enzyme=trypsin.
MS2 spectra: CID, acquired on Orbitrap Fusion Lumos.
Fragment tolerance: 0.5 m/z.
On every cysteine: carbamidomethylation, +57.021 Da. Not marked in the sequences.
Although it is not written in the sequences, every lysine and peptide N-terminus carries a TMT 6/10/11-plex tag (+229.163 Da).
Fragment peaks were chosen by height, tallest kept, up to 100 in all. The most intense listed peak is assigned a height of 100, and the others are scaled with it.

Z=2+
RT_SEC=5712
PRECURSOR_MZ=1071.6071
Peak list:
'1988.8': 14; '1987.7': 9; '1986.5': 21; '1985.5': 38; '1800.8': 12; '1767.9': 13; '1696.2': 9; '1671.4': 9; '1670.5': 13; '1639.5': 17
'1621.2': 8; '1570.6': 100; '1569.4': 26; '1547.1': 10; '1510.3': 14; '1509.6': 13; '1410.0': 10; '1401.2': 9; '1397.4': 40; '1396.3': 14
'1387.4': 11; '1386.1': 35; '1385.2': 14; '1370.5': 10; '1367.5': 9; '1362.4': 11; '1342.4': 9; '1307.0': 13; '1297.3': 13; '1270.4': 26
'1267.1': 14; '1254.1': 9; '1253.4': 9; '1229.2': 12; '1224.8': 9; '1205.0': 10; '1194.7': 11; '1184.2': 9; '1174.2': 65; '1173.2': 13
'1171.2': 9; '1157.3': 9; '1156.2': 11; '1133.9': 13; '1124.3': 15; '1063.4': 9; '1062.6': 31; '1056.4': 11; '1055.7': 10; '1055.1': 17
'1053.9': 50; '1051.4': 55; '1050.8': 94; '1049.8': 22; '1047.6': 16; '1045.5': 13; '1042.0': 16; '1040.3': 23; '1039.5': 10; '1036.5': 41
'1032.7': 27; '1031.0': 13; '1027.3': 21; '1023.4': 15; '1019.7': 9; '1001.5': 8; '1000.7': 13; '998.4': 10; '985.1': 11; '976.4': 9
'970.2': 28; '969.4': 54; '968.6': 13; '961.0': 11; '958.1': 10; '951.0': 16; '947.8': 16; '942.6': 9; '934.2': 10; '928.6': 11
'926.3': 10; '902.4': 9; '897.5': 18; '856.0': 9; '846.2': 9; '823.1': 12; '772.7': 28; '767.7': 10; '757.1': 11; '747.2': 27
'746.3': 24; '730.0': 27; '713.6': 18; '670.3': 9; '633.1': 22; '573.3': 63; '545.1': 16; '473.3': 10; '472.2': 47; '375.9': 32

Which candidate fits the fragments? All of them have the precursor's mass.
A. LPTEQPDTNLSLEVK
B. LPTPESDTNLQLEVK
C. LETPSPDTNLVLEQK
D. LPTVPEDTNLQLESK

The peptide is LETPSPDTNLVLEQK (C).

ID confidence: 0.98
Peaks accounted for: {"375.9": "y1", "472.2": "b2", "473.3": "b2 isotope", "545.1": "a3", "573.3": "b3", "633.1": "y3", "670.3": "b4", "746.3": "y4", "969.4": "b7", "970.2": "b7 isotope", "1062.6": "p-H2O++", "1509.6": "b12"}